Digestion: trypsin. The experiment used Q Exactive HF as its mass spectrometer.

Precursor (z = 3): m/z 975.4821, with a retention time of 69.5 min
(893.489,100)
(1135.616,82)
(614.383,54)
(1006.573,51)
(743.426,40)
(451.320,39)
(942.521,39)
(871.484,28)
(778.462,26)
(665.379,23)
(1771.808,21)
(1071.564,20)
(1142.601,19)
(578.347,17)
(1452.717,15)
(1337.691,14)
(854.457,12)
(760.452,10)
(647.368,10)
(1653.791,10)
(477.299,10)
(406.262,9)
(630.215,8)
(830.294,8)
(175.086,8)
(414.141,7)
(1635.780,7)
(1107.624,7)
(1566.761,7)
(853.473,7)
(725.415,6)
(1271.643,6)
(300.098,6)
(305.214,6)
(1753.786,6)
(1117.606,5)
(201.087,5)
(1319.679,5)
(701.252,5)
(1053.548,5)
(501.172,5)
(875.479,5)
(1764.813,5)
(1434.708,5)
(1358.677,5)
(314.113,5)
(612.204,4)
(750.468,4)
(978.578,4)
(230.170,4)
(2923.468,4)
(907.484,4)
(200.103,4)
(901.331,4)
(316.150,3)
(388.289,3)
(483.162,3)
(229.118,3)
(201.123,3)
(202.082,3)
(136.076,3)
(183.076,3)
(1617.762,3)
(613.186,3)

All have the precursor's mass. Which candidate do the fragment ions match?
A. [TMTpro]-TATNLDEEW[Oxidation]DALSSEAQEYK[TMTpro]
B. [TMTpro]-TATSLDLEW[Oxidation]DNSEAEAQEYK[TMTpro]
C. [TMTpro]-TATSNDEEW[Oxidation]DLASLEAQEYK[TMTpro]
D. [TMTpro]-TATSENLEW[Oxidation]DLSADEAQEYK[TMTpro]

[TMTpro]-TATSLDLEW[Oxidation]DNSEAEAQEYK[TMTpro], choice B. Matched b and y ions by option: 9 for A, 21 for B, 10 for C and 10 for D.

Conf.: 90%
Ions assigned: y1 at 451.32; y2 at 614.38; y3 at 743.43; y4 at 871.48; y5 at 942.52; y6 at 1071.56; y7 at 1142.60; y8 at 1271.64; y9 at 1358.68; b1 at 406.26; b2 at 477.30; b3 at 578.35; b4 at 665.38; b5 at 778.46; b6 at 893.49; b7 at 1006.57; b8 at 1135.62; b9 at 1337.69; b10 at 1452.72; b11 at 1566.76; b12 at 1653.79; y3-18 at 725.42; y4-18 at 853.47; y4-17 at 854.46; y6-18 at 1053.55; y12-18 at 1771.81; b4-18 at 647.37; b5-18 at 760.45; b6-18 at 875.48; b8-18 at 1117.61; b9-18 at 1319.68; b10-18 at 1434.71; b12-18 at 1635.78; b13-18 at 1764.81; a5 at 750.47; a7 at 978.58; a8 at 1107.62; internal-EA-18 at 183.08; internal-AQ at 200.10; internal-EA at 201.09; internal-SL at 201.12; internal-NS at 202.08; internal-LD at 229.12; internal-SLD at 316.15; immonium Y at 136.08; cleaved tag at 305.21